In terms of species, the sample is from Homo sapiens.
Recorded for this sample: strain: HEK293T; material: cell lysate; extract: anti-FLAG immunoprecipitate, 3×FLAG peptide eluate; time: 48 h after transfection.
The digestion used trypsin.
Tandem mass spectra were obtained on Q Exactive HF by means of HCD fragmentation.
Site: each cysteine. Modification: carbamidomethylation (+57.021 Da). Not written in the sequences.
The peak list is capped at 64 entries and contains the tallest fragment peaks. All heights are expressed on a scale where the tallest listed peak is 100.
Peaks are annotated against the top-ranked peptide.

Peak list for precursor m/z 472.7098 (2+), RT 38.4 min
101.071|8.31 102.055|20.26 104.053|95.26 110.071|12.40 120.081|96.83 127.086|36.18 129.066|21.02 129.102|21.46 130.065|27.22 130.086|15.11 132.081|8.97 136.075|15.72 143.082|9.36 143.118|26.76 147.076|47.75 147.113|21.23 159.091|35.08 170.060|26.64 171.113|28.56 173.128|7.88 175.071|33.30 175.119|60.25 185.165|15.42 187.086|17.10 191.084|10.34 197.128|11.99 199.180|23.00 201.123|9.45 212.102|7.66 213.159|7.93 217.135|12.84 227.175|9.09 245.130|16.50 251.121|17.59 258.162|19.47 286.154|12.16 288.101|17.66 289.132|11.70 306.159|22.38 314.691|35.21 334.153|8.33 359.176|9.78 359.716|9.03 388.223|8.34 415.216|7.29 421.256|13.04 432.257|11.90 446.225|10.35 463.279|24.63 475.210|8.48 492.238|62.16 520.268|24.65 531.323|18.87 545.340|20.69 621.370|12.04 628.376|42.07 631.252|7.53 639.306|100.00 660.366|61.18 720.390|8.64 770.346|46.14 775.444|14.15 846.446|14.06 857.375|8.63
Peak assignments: 104.05 -> imm(M); 120.08 -> imm(F); 147.08 -> a2; 159.09 -> imm(W); 175.07 -> b2; 175.12 -> y1; 288.10 -> b3-18; 289.13 -> y2-17; 306.16 -> y2; 334.15 -> internal FW; 475.21 -> y3-17; 492.24 -> y3; 639.31 -> y4; 770.35 -> y5; 857.38 -> y6
Best candidate: SSMFWMR 99%
Modified residues: none
Formula: C42H61N11O10S2
Error: +0.7 ppm
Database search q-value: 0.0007
Observed mass: 943.405 Da